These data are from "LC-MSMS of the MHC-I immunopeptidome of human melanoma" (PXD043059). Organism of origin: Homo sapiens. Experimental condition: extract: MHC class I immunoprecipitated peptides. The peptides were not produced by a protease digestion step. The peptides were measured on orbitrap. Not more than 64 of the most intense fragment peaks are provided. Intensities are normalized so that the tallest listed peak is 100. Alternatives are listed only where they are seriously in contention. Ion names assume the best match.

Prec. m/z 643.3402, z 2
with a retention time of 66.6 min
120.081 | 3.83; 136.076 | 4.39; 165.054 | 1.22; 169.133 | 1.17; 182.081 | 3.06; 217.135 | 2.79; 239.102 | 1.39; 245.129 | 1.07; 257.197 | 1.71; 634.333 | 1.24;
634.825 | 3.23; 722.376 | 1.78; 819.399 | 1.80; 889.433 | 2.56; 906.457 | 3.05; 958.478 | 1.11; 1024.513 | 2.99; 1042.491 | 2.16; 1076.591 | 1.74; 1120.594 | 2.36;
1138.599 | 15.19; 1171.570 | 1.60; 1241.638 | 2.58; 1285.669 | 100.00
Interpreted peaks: 722.376 is y6, 245.129 is b2, 906.457 is b7, 1120.594 is b9, 1024.513 is y8-NH3, 1171.570 is y9-NH3, 889.433 is b7-NH3, 217.135 is a2, 634.333 is parent-H2O 2+, 634.825 is parent-NH3 2+, 1285.669 is parent, 120.081 is immonium F, 136.076 is immonium Y
Putative IDs:
1) PFYRGERITF (prob. 0.90)
Modifications: none | Elemental formula: C61H88N16O15 | Error: +3.4 ppm | Bond coverage: 4 of 9 | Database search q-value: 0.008